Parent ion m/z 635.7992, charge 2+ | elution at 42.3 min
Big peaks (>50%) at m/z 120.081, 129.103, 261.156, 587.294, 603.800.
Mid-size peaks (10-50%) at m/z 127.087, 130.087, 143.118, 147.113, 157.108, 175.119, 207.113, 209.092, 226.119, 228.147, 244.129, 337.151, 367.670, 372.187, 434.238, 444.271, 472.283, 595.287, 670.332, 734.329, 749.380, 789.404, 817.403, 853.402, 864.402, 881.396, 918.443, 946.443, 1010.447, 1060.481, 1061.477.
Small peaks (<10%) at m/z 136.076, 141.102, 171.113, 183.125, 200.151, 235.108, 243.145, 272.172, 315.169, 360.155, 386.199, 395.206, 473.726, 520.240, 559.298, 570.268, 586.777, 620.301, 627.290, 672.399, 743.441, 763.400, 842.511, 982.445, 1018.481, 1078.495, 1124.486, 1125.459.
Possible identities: {"RAPFDM[+15.9949]FENK": "confident"}
Mods: oxidation on M6
Theoretical neutral mass: 1269.5812 Da
Mass error: +2.1 ppm
Share of listed intensity explained: 62%
Bond coverage: 6 of 9
Protein match: 90-kDa heat-shock protein (PTSG_02153, F2U1D0)
Organism: Salpingoeca rosetta
Order taken from the database: R1-A2, P3-D5
Identified fragments: y1 (147.11), y2 (261.16), b2 (228.15), b5 (587.29), b6 (734.33), b6++ (367.67), b7 (881.40), b8 (1010.45), b9 (1124.49), y1-H2O (129.10), y1-NH3 (130.09), y2-H2O (243.15), y2-NH3 (244.13), y3-H2O (372.19), y4-NH3 (520.24), y5-CH4SO (620.30), b5-NH3 (570.27), b6-CH4SO (670.33), b7-CH4SO (817.40), b8-CH4SO (946.44), b9-CH4SO (1060.48), a2 (200.15), a5 (559.30), a7 (853.40), a8 (982.45), parent-CH4SO++ (603.80), parent-NH3++ (627.29), internal PFD (360.16), Imm-F (120.08)

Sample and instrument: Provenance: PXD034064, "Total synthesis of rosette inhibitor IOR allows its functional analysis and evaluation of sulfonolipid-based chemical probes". Photoaffinity probe (7.5 µM) labelling with UV crosslinking, then click chemistry to biotin-TAMRA. Streptavidin enrichment with on-bead trypsin/Lys-C digestion, or in-gel digestion. Nano-LC on a 50 cm C18 column, DDA on Q Exactive Plus/HF. enzyme=trypsin.